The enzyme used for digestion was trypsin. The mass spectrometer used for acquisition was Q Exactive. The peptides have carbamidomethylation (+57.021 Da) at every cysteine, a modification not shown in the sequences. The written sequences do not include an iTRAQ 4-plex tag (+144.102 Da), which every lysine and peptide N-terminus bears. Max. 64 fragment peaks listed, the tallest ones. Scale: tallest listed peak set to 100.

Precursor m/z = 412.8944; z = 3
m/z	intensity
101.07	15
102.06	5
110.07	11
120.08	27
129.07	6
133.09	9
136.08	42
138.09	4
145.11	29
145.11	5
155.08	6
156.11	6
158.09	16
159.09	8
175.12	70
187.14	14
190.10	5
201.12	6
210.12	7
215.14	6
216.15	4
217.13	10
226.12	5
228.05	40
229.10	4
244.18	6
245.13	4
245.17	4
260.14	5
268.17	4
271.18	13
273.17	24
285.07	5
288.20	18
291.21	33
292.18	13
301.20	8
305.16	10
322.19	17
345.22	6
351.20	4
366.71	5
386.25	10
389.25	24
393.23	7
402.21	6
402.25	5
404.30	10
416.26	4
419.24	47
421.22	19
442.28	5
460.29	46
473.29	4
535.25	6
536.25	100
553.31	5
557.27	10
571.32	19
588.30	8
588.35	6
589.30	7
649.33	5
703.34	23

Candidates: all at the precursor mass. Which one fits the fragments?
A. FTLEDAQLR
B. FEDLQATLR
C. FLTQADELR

Option B: FEDLQATLR.

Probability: 99%
Peak annotations: imm. Q at 101.07 | imm. E at 102.06 | imm. F at 120.08 | intact tag at 145.11 | y(1)-17 at 158.09 | y(1) at 175.12 | int TL-28 at 187.14 | int TL at 215.14 | y(2)-17 at 271.18 | y(2) at 288.20 | b(1) at 292.18 | y(3) at 389.25 | a(2) at 393.23 | b(2) at 421.22 | y(4)-18 at 442.28 | y(4) at 460.29 | b(3) at 536.25 | y(5)-17 at 571.32 | y(5) at 588.35 | b(4) at 649.33